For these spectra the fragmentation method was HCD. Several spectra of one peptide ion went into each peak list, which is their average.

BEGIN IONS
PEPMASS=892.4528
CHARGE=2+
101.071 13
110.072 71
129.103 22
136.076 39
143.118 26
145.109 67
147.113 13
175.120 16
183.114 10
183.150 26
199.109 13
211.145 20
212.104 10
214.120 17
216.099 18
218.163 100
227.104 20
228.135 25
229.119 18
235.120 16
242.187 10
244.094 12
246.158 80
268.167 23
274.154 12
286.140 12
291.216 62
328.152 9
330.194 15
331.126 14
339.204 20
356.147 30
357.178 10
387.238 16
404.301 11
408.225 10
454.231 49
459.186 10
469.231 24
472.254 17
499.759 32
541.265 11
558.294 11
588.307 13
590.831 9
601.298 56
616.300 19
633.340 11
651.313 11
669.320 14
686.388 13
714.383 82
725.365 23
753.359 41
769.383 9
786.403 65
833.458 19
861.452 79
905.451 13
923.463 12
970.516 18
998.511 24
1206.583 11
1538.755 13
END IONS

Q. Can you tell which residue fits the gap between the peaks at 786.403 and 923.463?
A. Measured gap 137.060 versus residue mass 137.059: a match to histidine (H).

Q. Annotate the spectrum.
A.
- 786.403: y8
- 923.463: y9 +H
- 246.158: b1 +(+144.10)-T
- 472.254: b3 +PE
- 601.298: b4 +E
- 714.383: b5 +L
- 861.452: b6 +F
- 998.511: b7 +H
- 499.759: b7²⁺
- 633.340: b10²⁺ +PLG
- 1538.755: b13 +ADS
- 228.135: y2-H2O
- 229.119: y2-NH3
- 769.383: y8-NH3
- 905.451: y9-H2O
- 218.163: a1
- 686.388: a5
- 833.458: a6
- 970.516: a7
- 183.150: internal-PL-CO
- 199.109: internal-PE-CO
- 211.145: internal-PL
- 216.099: internal-SQ
- 227.104: internal-PE
- 235.120: internal-HP
- 244.094: internal-GAD
- 268.167: internal-PLG
- 331.126: internal-DSQ
- 339.204: internal-PLGA
- 356.147: internal-PEE
- 357.178: internal-LGAD
- 454.231: internal-PLGAD
- 469.231: internal-PEEL
- 541.265: internal-PLGADS
- 616.300: internal-PEELF
- 753.359: internal-PEELFH
- 101.071: imm(Q)
- 110.072: imm(H)
- 145.109: intact tag

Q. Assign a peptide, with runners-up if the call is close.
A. (+144.10)-TPEELFHPLGADSQV, probability 99%

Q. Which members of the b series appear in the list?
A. b1, b3, b4, b5, b6, b7, b10 and b13.

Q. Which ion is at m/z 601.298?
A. m/z 601.298 = b4; the first 4 residues (TPEE), charge 1+.